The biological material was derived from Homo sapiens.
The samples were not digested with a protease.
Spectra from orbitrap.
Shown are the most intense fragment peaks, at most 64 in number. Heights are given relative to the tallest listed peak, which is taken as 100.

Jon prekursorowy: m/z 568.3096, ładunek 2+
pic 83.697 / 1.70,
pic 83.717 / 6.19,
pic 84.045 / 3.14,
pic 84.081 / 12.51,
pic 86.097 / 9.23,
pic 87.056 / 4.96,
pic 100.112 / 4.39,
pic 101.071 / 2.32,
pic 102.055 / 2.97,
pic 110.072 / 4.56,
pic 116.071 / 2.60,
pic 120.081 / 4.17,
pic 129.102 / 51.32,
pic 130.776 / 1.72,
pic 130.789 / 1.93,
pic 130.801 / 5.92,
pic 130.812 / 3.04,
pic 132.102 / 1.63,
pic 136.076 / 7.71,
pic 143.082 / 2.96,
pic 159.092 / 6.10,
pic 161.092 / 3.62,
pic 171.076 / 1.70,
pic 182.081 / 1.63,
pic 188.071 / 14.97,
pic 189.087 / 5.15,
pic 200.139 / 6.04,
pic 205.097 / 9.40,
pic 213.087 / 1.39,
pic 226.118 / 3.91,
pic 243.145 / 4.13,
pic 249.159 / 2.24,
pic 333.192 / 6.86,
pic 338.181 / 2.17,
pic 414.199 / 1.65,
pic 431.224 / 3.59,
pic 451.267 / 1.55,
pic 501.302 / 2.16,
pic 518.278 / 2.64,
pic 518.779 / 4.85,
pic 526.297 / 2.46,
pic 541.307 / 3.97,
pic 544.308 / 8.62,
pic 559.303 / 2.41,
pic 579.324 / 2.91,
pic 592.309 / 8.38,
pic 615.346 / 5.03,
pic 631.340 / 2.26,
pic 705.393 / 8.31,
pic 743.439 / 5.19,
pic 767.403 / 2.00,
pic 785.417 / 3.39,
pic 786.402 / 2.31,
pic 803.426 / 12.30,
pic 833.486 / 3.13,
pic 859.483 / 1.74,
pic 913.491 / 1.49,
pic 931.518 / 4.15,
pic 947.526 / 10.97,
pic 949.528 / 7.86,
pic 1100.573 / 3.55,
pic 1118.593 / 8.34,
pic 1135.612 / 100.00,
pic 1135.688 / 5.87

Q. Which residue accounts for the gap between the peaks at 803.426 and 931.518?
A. That is a gap of 128.092, so it matches lysine (K) (residue mass 128.095).

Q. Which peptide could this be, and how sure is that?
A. STNKISTAKW [99%]

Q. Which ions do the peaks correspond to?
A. 205.097 -> y1 +W | 333.192 -> y2 +K | 592.309 -> y5 +STA | 705.393 -> y6 +I | 833.486 -> y7 +K | 947.526 -> y8 +N | 189.087 -> b2 +ST | 431.224 -> b4 +NK | 544.308 -> b5 +I | 631.340 -> b6 +S | 803.426 -> b8 +TA | 931.518 -> b9 +K | 171.076 -> b2-18 | 414.199 -> b4-17 | 526.297 -> b5-18 | 785.417 -> b8-18 | 786.402 -> b8-17 | 161.092 -> a2 | 559.303 -> p-18(2+) | 1135.612 -> p | 84.081 -> Imm-K-17 | 86.097 -> Imm-L/I | 87.056 -> Imm-N | 159.092 -> Imm-W